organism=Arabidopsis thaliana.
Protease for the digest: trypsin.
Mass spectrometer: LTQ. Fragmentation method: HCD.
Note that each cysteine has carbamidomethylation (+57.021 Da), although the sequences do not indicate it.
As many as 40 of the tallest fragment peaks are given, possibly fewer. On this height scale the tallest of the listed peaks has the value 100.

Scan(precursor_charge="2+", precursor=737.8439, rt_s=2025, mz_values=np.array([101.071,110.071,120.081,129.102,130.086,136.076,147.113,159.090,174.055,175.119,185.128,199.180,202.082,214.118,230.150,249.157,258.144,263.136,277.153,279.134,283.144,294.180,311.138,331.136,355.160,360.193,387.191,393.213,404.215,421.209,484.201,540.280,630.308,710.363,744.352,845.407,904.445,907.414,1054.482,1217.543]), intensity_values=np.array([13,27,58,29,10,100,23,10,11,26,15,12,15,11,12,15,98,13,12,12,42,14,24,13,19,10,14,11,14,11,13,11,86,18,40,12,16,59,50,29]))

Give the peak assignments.
ion	m/z
y1 +K	147.113
y3 +QE	404.215
y5 +PE	630.308
y6 +N	744.352
y7 +Y	907.414
y8 +F	1054.482
y9 +Y	1217.543
b3 +SGI	258.144
b4 +Y	421.209
y1-H2O	129.102
y1-NH3	130.086
y3-NH3	387.191
a3	230.150
a4	393.213
internal-IY	277.153
internal-YF-CO	283.144
internal-YF	311.138
internal-PEQ	355.160
internal-PEQE	484.201
imm(Q)	101.071
imm(F)	120.081
imm(Y)	136.076

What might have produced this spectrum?
SGIYFYNPEQEK (0.99)

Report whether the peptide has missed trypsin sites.
None present.